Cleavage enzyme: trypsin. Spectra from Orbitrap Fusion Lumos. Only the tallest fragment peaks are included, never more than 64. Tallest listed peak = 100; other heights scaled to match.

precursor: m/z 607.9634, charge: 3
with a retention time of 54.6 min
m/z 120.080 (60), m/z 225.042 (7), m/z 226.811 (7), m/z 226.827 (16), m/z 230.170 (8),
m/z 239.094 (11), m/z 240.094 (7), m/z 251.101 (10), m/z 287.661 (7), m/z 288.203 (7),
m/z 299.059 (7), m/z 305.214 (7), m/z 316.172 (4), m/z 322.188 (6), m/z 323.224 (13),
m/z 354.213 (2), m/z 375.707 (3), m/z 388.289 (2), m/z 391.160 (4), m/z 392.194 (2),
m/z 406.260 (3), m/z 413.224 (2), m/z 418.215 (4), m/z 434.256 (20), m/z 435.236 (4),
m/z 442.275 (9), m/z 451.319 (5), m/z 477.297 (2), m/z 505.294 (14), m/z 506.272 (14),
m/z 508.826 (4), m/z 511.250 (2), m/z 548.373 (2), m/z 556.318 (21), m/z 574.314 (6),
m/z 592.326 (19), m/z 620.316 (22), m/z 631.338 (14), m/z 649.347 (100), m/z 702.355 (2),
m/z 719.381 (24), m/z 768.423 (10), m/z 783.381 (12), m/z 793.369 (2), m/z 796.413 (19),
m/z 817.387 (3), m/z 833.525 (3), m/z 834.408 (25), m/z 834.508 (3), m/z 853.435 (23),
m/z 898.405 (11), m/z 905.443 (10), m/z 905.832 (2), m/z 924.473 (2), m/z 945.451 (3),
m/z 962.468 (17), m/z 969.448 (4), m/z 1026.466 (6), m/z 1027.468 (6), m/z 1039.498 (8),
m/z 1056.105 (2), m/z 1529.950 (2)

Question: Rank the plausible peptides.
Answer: [TMTpro]-EASGFGADYNAM[Oxidation]IR - secure

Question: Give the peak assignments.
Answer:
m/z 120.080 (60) imm F, m/z 225.042 (7) none, m/z 226.811 (7) none, m/z 226.827 (16) none, m/z 230.170 (8) none,
m/z 239.094 (11) none, m/z 240.094 (7) none, m/z 251.101 (10) none, m/z 287.661 (7) none, m/z 288.203 (7) y2,
m/z 299.059 (7) none, m/z 305.214 (7) tag ion, m/z 316.172 (4) none, m/z 322.188 (6) none, m/z 323.224 (13) none,
m/z 354.213 (2) none, m/z 375.707 (3) none, m/z 388.289 (2) none, m/z 391.160 (4) internal FGAD, m/z 392.194 (2) y6 2+,
m/z 406.260 (3) a1, m/z 413.224 (2) none, m/z 418.215 (4) y3-NH3, m/z 434.256 (20) b1, m/z 435.236 (4) y3,
m/z 442.275 (9) y4-CH4SO, m/z 451.319 (5) none, m/z 477.297 (2) a2, m/z 505.294 (14) b2, m/z 506.272 (14) y4,
m/z 508.826 (4) none, m/z 511.250 (2) none, m/z 548.373 (2) none, m/z 556.318 (21) y5-CH4SO, m/z 574.314 (6) b3-H2O,
m/z 592.326 (19) b3, m/z 620.316 (22) y5, m/z 631.338 (14) b4-H2O, m/z 649.347 (100) b4, m/z 702.355 (2) none,
m/z 719.381 (24) y6-CH4SO, m/z 768.423 (10) a5, m/z 783.381 (12) y6, m/z 793.369 (2) none, m/z 796.413 (19) b5,
m/z 817.387 (3) none, m/z 833.525 (3) none, m/z 834.408 (25) y7-CH4SO, m/z 834.508 (3) none, m/z 853.435 (23) b6,
m/z 898.405 (11) y7, m/z 905.443 (10) y8-CH4SO, m/z 905.832 (2) none, m/z 924.473 (2) b7, m/z 945.451 (3) none,
m/z 962.468 (17) y9-CH4SO, m/z 969.448 (4) y8, m/z 1026.466 (6) y9, m/z 1027.468 (6) y9 13C, m/z 1039.498 (8) b8,
m/z 1056.105 (2) none, m/z 1529.950 (2) none

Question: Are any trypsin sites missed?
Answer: No site was missed.

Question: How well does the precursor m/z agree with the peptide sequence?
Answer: The m/z calculates to 607.9635, so the error is -0.2 ppm.

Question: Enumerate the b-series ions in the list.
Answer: b1, b2, b3, b4, b5, b6, b7 and b8.

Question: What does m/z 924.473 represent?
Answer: m/z 924.473 is labelled b7, which refers to the first 7 residues (EASGFGA), charge 1+.